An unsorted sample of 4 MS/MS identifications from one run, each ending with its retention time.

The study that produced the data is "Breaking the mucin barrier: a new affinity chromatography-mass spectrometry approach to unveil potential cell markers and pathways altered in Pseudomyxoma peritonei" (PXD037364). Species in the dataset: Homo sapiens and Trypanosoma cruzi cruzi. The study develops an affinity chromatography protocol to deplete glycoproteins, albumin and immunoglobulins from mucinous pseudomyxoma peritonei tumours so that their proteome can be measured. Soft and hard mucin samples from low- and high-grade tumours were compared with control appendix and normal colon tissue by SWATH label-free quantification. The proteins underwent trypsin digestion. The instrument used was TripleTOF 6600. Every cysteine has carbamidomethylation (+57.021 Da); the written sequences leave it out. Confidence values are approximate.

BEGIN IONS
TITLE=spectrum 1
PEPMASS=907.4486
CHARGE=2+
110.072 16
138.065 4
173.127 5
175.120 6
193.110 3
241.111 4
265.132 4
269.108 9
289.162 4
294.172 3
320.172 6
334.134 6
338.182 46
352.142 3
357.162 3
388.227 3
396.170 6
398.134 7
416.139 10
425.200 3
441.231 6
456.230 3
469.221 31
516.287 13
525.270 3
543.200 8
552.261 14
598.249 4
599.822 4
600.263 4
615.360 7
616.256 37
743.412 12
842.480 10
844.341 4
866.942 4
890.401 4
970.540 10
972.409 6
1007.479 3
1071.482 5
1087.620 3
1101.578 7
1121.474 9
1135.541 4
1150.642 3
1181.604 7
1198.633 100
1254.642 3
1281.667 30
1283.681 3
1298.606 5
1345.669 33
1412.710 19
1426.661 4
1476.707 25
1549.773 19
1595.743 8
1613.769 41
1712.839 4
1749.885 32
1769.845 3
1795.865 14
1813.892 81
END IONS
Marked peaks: y(1) +R (175.120) | y(2) +N (289.162) | y(3) +V (388.227) | y(4) +Q (516.287) | y(5) +V (615.360) | y(6) +Q (743.412) | y(7) +V (842.480) | y(8) +Q (970.540) | y(9) +M (1101.578) | y(10) +P (1198.633) | y(10) 2+ (599.822) | y(11) +M(ox) (1345.669) | y(12) +M (1476.707) | y(13) +H (1613.769) | y(14) +V (1712.839) | b(3) +TVH (338.182) | b(4) +M (469.221) | b(5) +M(ox) (616.256) | b(7) +PM (844.341) | b(8) +Q (972.409) | b(9) +V (1071.482) | b(10) 2+ +Q (600.263) | b(11) +V (1298.606) | b(12) +Q (1426.661) | y(10)-NH3 (1181.604) | y(11)-CH4SO (1281.667) | y(12)-CH4SO (1412.710) | y(13)-CH4SO (1549.773) | b(3)-H2O (320.172) | b(5)-CH4SO (552.261) | b(5)-H2O (598.249) | b(9)-CH4SO (1007.479) | b(10)-CH4SO (1135.541) | a(2) (173.127) | parent (1813.892) | internal-HM-CO (241.111) | internal-HM (269.108) | internal-HMM(ox) (416.139) | immonium H (110.072)
Best match: TVHMM(ox)PMQVQVQVNR
Conf.: 0.99
RT: 29.8 min

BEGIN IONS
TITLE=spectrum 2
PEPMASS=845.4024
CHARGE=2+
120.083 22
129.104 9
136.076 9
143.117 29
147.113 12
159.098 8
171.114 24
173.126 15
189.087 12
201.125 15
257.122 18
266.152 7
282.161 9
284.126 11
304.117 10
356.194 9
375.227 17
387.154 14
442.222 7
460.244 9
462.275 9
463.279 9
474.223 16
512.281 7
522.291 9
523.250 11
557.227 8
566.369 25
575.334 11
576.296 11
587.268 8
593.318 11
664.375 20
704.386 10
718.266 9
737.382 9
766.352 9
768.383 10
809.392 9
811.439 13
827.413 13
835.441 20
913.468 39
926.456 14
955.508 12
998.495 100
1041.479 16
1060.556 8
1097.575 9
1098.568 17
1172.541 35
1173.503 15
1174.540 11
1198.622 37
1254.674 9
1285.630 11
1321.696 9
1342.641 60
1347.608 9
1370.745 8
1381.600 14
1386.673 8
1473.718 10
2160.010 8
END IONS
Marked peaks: y(4) (462.275) | y(6) +EL (704.386) | y(7) +M (835.441) | y(8) +Y (998.495) | y(9) +V (1097.575) | y(10) +T (1198.622) | y(11) +S (1285.630) | y(12) +T (1386.673) | y(13) +S (1473.718) | b(3) +DTS (304.117) | b(4)-H2O (387.154) | a(2) (189.087) | immonium Y (136.076)
Best match: DTSTSTVYMELSSLR
Conf.: 0.99
RT: 39.6 min

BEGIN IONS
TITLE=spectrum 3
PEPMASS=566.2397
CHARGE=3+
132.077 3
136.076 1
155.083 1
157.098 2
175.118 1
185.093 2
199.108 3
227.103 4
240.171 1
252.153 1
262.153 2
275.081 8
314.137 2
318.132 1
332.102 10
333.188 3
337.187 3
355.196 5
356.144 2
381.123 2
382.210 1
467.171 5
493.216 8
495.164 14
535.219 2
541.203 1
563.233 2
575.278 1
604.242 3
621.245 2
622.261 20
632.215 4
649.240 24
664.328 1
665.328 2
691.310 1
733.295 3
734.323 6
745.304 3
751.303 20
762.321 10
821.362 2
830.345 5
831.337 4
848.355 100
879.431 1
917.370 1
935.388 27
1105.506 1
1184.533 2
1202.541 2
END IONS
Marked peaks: y(1) +R (175.118) | y(2) +S (262.153) | y(3) +A (333.188) | y(4) +C (493.216) | y(5) +E (622.261) | y(6) +E (751.303) | y(7) +P (848.355) | y(8) +S (935.388) | y(11) +PGI (1202.541) | b(2) +NC (275.081) | b(3) +G (332.102) | b(4) +Y (495.164) | b(6) +PG (649.240) | b(7) +I (762.321) | y(5)-H2O (604.242) | y(6)-H2O (733.295) | y(7)-H2O (830.345) | y(8)-H2O (917.370) | y(11)-H2O (1184.533) | b(6)-NH3 (632.215) | b(7)-NH3 (745.304) | b(8)-H2O (831.337) | a(4) (467.171) | a(6) (621.245) | a(7) (734.323) | internal-PG (155.083) | internal-SP-CO (157.098) | internal-SP (185.093) | internal-PE-CO (199.108) | internal-PE (227.103) | internal-SPE (314.137) | internal-PGIS (355.196) | internal-PEE (356.144) | internal-CGY (381.123) | immonium Y (136.076)
Best match: NCGYPGISPEECASR
Conf.: 0.99
RT: 17.3 min

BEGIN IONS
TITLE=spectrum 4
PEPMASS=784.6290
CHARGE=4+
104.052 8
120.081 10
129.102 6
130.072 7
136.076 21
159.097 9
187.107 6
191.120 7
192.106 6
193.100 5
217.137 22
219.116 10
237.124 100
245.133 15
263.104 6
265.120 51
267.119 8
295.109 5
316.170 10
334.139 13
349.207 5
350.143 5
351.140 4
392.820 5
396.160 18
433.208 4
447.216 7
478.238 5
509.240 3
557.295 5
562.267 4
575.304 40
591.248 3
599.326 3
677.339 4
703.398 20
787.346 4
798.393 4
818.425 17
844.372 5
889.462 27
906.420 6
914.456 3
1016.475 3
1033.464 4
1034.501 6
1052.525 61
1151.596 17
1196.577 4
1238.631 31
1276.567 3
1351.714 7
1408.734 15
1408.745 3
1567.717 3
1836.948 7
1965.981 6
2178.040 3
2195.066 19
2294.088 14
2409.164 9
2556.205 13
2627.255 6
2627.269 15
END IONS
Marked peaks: y(3) +TTK (349.207) | y(5) +PE (575.304) | y(6) +K (703.398) | y(7) +D (818.425) | y(8) +A (889.462) | y(9) +Y (1052.525) | y(10) +V (1151.596) | y(11) +S (1238.631) | y(12) +L (1351.714) | y(13) +G (1408.734) | y(16) +KNW (1836.948) | y(17) +E (1965.981) | y(19) +ND (2195.066) | y(21) +DV (2409.164) | y(22) +F (2556.205) | y(23) +A (2627.269) | b(2) +TY (265.120) | b(3) +M (396.160) | b(4) +L (509.240) | y(1)-H2O (129.102) | y(5)-H2O (557.295) | y(9)-H2O (1034.501) | y(19)-NH3 (2178.040) | y(21)-NH3 2+ (1196.577) | b(5)-H2O (562.267) | a(2) (237.124) | internal-SV (187.107) | internal-ML-CO (217.137) | internal-ML (245.133) | internal-FD (263.104) | internal-YM (295.109) | internal-MLA (316.170) | internal-AFD (334.139) | internal-AFDV (433.208) | immonium M (104.052) | immonium F (120.081) | immonium Y (136.076)
Best match: TYMLAFDVNDEKNWGLSVYADKPETTK
Conf.: 0.99
RT: 55.2 min